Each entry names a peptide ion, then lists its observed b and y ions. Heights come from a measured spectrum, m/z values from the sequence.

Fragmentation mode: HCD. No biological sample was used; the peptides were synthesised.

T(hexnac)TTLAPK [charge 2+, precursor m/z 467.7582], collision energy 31
mz:147.1128 int:6.0 "y1"
mz:244.1656 int:100.0 "y2"
mz:315.2027 int:32.0 "y3"
mz:428.2867 int:8.0 "y4"
mz:529.3344 int:17.0 "y5"
mz:630.3821 int:4.0 "y6"

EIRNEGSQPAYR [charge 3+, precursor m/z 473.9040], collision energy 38
mz:175.1190 int:18.0 "y1"
mz:253.6397 int:14.0 "y4²⁺"
mz:338.1823 int:11.0 "y2"
mz:399.2350 int:3.0 "b3"
mz:409.2194 int:23.0 "y3"
mz:506.2722 int:100.0 "y4"
mz:513.2780 int:4.0 "b4"
mz:589.2891 int:2.0 "y10²⁺"
mz:634.3307 int:3.0 "y5"
mz:642.3206 int:7.0 "b5"
mz:699.3420 int:10.0 "b6"
mz:721.3628 int:2.0 "y6"
mz:786.3741 int:8.0 "b7"
mz:914.4326 int:2.0 "b8"

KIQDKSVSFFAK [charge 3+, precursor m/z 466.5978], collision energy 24
mz:147.1128 int:23.7 "y1"
mz:218.1499 int:10.5 "y2"
mz:350.7030 int:10.5 "b6²⁺"
mz:365.2183 int:10.5 "y3"
mz:393.2133 int:5.3 "y7²⁺"
mz:400.2372 int:15.8 "b7²⁺"
mz:457.2607 int:21.1 "y8²⁺"
mz:485.2718 int:21.1 "b4"
mz:512.2867 int:13.2 "y4"
mz:517.2875 int:7.9 "b9²⁺"
mz:578.8035 int:36.8 "y10²⁺"
mz:590.8217 int:5.3 "b10²⁺"
mz:599.3188 int:97.4 "y5"
mz:613.3668 int:34.2 "b5"
mz:626.3402 int:15.8 "b11²⁺"
mz:635.3455 int:100.0 "y11²⁺"
mz:698.3872 int:26.3 "y6"
mz:700.3988 int:10.5 "b6"
mz:785.4192 int:34.2 "y7"
mz:1028.5411 int:5.3 "y9"

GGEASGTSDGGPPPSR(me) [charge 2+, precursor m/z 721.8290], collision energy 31
mz:115.0502 int:13.0 "b2"
mz:189.1346 int:11.0 "y1"
mz:244.0928 int:51.0 "b3"
mz:276.1666 int:4.0 "y2"
mz:315.1299 int:27.0 "b4"
mz:373.2194 int:27.0 "y3"
mz:402.1619 int:19.0 "b5"
mz:459.1834 int:6.0 "b6"
mz:470.2722 int:33.0 "y4"
mz:492.7409 int:1.0 "y10²⁺"
mz:521.2516 int:5.0 "y11²⁺"
mz:560.2311 int:8.0 "b7"
mz:564.7676 int:8.0 "y12²⁺"
mz:567.3250 int:100.0 "y5"
mz:600.2862 int:12.0 "y13²⁺"
mz:624.3464 int:34.0 "y6"
mz:647.2631 int:1.0 "b8"
mz:681.3679 int:91.0 "y7"
mz:762.2900 int:2.0 "b9"
mz:796.3948 int:56.0 "y8"
mz:819.3115 int:1.0 "b10"
mz:876.3330 int:5.0 "b11"
mz:883.4268 int:96.0 "y9"
mz:973.3857 int:3.0 "b12"
mz:984.4745 int:43.0 "y10"
mz:1041.4960 int:95.0 "y11"
mz:1070.4385 int:1.0 "b13"
mz:1128.5280 int:72.0 "y12"
mz:1199.5651 int:13.0 "y13"

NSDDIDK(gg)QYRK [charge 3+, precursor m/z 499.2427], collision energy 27
mz:147.1128 int:4.0 "y1"
mz:202.0822 int:14.0 "b2"
mz:303.2139 int:3.0 "y2"
mz:317.1092 int:2.0 "b3"
mz:418.7405 int:13.0 "y5²⁺"
mz:432.1361 int:2.0 "b4"
mz:466.2773 int:5.0 "y3"
mz:476.2540 int:21.0 "y6²⁺"
mz:532.7960 int:27.0 "y7²⁺"
mz:590.3094 int:47.0 "y8²⁺"
mz:594.3358 int:6.0 "y4"
mz:647.8229 int:97.0 "y9²⁺"
mz:691.3389 int:100.0 "y10²⁺"
mz:836.4737 int:4.0 "y5"
mz:951.5007 int:6.0 "y6"

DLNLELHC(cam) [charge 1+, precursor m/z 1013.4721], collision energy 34
mz:179.0485 int:11.0 "y1"
mz:229.1183 int:12.0 "b2"
mz:316.1074 int:100.0 "y2"
mz:343.1612 int:45.0 "b3"
mz:429.1915 int:24.0 "y3"
mz:456.2453 int:20.0 "b4"
mz:558.2341 int:7.0 "y4"
mz:585.2878 int:18.0 "b5"
mz:671.3181 int:4.0 "y5"
mz:698.3719 int:4.0 "b6"
mz:785.3610 int:2.0 "y6"
mz:835.4308 int:5.0 "b7"
mz:898.4451 int:1.0 "y7"

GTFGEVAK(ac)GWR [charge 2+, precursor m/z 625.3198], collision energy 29
mz:159.0764 int:8.0 "b2"
mz:175.1190 int:13.0 "y1"
mz:306.1448 int:4.0 "b3"
mz:330.1848 int:2.0 "y5²⁺"
mz:361.1983 int:8.0 "y2"
mz:363.1663 int:6.0 "b4"
mz:379.7190 int:3.0 "y6²⁺"
mz:418.2197 int:51.0 "y3"
mz:472.7511 int:2.0 "y8²⁺"
mz:492.2089 int:6.0 "b5"
mz:546.2853 int:16.0 "y9²⁺"
mz:588.3253 int:36.0 "y4"
mz:591.2773 int:2.0 "b6"
mz:659.3624 int:100.0 "y5"
mz:662.3144 int:2.0 "b7"
mz:758.4308 int:76.0 "y6"
mz:887.4734 int:32.0 "y7"
mz:944.4948 int:88.0 "y8"
mz:1091.5632 int:20.0 "y9"

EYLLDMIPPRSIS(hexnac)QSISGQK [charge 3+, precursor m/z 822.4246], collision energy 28
mz:147.1128 int:1.0 "y1"
mz:293.1132 int:37.0 "b2"
mz:332.1928 int:4.0 "y3"
mz:406.1973 int:20.0 "b3"
mz:419.2249 int:7.0 "y4"
mz:519.2813 int:3.0 "b4"
mz:532.3090 int:1.0 "y5"
mz:619.3409 int:2.0 "y6"
mz:634.3083 int:3.0 "b5"
mz:745.8941 int:3.0 "y12²⁺"
mz:765.3488 int:12.0 "b6"
mz:794.4205 int:100.0 "y13²⁺"
mz:850.9625 int:21.0 "y14²⁺"
mz:878.4328 int:5.0 "b7"
mz:916.4827 int:17.0 "y15²⁺"
mz:973.9962 int:43.0 "y16²⁺"
mz:975.4856 int:5.0 "b8"
mz:1030.5382 int:29.0 "y17²⁺"
mz:1037.5110 int:2.0 "y8"
mz:1087.0803 int:11.0 "y18²⁺"

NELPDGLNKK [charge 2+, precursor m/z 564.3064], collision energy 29
mz:147.1128 int:1.0 "y1"
mz:244.0928 int:59.0 "b2"
mz:357.1768 int:32.0 "b3"
mz:386.2216 int:8.0 "y7²⁺"
mz:442.7636 int:13.0 "y8²⁺"
mz:507.2849 int:2.0 "y9²⁺"
mz:559.3562 int:8.0 "y5"
mz:674.3832 int:2.0 "y6"
mz:771.4359 int:100.0 "y7"
mz:884.5200 int:23.0 "y8"

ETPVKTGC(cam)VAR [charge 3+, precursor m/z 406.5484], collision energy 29
mz:175.1190 int:11.8 "y1"
mz:231.0975 int:9.2 "b2"
mz:246.1561 int:18.4 "y2"
mz:253.1312 int:1.3 "y4²⁺"
mz:345.2245 int:18.4 "y3"
mz:396.2133 int:69.7 "y7²⁺"
mz:445.7475 int:43.4 "y8²⁺"
mz:494.2738 int:52.6 "y9²⁺"
mz:505.2551 int:7.9 "y4"
mz:562.2766 int:34.2 "y5"
mz:663.3243 int:100.0 "y6"
mz:791.4193 int:64.5 "y7"
mz:890.4877 int:13.2 "y8"

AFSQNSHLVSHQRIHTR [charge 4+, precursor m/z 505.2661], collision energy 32
mz:175.1190 int:4.0 "y1"
mz:207.1164 int:2.0 "y3²⁺"
mz:219.1128 int:8.0 "b2"
mz:405.7383 int:2.0 "y6²⁺"
mz:461.9287 int:4.0 "y11³⁺"
mz:474.2677 int:2.0 "y7²⁺"
mz:490.9394 int:2.0 "y12³⁺"
mz:517.7838 int:10.0 "y8²⁺"
mz:528.9537 int:7.0 "y13³⁺"
mz:567.3180 int:14.0 "y9²⁺"
mz:571.6399 int:5.0 "y14³⁺"
mz:600.6506 int:100.0 "y15³⁺"
mz:623.8600 int:19.0 "y10²⁺"
mz:649.6734 int:14.0 "y16³⁺"
mz:692.3895 int:15.0 "y11²⁺"
mz:735.9055 int:13.0 "y12²⁺"
mz:792.9269 int:26.0 "y13²⁺"